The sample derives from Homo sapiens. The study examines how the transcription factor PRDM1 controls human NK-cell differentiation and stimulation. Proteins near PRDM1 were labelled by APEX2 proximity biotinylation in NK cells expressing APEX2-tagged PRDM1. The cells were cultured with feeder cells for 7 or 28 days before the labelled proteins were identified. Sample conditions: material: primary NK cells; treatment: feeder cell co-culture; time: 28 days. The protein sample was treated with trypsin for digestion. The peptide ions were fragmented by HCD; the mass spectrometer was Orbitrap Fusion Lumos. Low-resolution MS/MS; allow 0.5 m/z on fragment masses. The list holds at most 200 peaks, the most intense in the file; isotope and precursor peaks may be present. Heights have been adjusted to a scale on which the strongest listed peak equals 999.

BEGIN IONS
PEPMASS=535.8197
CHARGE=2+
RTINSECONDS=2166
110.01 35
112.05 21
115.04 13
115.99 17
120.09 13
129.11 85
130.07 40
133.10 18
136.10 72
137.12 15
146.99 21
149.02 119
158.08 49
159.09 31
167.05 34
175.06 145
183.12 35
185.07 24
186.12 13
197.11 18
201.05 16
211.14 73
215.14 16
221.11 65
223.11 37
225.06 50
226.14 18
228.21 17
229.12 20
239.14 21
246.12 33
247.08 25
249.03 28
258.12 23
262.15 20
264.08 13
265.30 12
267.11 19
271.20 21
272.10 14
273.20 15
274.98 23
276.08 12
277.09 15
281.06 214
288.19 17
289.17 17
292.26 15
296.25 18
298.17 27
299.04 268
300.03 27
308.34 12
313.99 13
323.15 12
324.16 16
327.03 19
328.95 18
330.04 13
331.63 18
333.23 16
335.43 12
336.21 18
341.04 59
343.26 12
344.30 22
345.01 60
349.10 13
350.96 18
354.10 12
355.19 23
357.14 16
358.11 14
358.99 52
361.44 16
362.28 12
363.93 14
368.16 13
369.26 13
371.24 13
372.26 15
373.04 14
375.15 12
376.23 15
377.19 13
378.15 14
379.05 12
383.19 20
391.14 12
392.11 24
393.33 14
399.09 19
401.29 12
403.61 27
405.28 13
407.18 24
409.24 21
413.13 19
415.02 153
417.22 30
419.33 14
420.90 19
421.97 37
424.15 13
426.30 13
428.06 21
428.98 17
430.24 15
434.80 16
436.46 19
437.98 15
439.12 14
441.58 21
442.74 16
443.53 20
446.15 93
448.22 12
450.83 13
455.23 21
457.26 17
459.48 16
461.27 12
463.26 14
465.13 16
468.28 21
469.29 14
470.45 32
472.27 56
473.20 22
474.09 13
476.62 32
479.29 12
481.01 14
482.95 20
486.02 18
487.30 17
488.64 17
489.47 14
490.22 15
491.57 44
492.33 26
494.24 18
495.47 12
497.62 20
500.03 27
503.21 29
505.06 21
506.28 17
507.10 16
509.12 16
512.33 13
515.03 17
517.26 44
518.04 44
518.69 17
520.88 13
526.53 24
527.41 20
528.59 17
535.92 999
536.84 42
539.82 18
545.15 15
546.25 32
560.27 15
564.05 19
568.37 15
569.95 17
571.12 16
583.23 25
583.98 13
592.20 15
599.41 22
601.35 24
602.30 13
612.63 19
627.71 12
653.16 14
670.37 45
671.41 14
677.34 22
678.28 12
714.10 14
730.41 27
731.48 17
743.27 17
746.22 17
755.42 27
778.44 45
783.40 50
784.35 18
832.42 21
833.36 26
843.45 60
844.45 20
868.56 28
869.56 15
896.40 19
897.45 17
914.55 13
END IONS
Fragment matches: 158.08 y1-17; 175.06 y1; 211.14 b2-17; 288.19 y2; 323.15 b3-18; 324.16 b3-17; 341.04 b3; 401.29 y3; 472.27 y4; 473.20 y4 M+1; 599.41 b5; 601.35 y5; 670.37 b6; 671.41 b6 M+1; 730.41 y6; 783.40 b7; 784.35 b7 M+1; 843.45 y7; 844.45 y7 M+1
First choice: ARLEEALLR (confident, 99%)
Modified residues: none
Elemental formula: C46H83N15O14
Intensity explained: 12%
Protein: Dedicator of cytokinesis protein 8 (DOCK8, Q8NF50)
Residues: 1362-1370
Neutral mass: 1069.625 Da
Residues the ladder does not order: A1-R2